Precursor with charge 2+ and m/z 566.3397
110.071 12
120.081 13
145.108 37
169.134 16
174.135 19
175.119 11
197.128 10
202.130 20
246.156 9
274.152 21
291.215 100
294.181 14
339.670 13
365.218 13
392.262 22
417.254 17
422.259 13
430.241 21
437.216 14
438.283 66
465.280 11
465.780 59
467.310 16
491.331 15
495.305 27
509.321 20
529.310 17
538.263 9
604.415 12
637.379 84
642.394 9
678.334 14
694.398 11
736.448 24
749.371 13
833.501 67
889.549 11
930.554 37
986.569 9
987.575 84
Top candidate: (+144.10)-GPPVAGAFK(+144.10) (prob. 99%)
Mass error: -3.8 ppm
Matched intensity: 66%
Backbone bonds with an ion: 7 of 8
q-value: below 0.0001
Protein's organism: Mus musculus
Residues whose order the peaks leave open: A5-G6
Peaks accounted for:
110.071 12 ?
120.081 13 immonium F
145.108 37 tag ion
169.134 16 internal PV-CO
174.135 19 a1
175.119 11 ?
197.128 10 internal PV
202.130 20 b1
246.156 9 ?
274.152 21 ?
291.215 100 y1
294.181 14 internal PPV
339.670 13 ?
365.218 13 internal PPVA
392.262 22 ?
417.254 17 y7++
422.259 13 ?
430.241 21 ?
437.216 14 ?
438.283 66 y2
465.280 11 ?
465.780 59 y8++
467.310 16 a4
491.331 15 ?
495.305 27 b4
509.321 20 y3
529.310 17 ?
538.263 9 ?
604.415 12 ?
637.379 84 y5
642.394 9 ?
678.334 14 ?
694.398 11 b7
736.448 24 y6
749.371 13 ?
833.501 67 y7
889.549 11 ?
930.554 37 y8
986.569 9 ?
987.575 84 ?

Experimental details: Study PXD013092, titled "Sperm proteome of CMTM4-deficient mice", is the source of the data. The biological source of the sample is Mus musculus. The proteins were cleaved with trypsin. Which instrument? Q Exactive.